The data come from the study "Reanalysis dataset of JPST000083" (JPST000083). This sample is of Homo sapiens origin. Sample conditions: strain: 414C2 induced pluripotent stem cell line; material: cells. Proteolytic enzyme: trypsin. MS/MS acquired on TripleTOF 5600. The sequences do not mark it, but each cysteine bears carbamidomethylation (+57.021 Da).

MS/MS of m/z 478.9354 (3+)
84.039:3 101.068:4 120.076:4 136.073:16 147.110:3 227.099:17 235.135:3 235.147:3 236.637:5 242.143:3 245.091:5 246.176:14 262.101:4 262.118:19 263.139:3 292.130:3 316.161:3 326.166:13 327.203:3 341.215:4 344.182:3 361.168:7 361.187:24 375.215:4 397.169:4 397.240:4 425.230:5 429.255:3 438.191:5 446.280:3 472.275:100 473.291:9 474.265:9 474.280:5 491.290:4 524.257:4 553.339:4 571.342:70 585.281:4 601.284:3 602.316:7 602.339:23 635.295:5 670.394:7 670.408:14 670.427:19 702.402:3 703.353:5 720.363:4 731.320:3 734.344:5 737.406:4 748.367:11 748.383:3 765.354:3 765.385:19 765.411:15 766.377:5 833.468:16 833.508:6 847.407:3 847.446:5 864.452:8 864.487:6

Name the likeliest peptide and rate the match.
FNVLQYVVPEVK
Confidence: 99%

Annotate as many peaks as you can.
y4 (472.275) | y5 (571.342) | b3 (361.187) | b5 (602.339) | b6 (765.385) | b2 (262.118) | internal PE (227.099) | y7 (833.468) | imm. Y (136.073) | y2 (246.176) | y6 (670.408) | internal VPE (326.166) | b6-NH3 (748.367) | b4 (474.265) | b7 (864.452) | y4++ (236.637) | b2-NH3 (245.091) | b7-NH3 (847.446) | internal VLQ (341.215) | y5-H2O (553.339) | y3 (375.215) | internal YV (263.139) | y6-NH3++ (327.203) | y1 (147.110)

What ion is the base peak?
m/z 472.275 = y4; the last 4 residues (PEVK), charge 1+.

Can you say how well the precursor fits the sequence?
m/z (calc) = 478.9379; error = -5.2 ppm.

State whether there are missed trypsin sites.
Count: 0.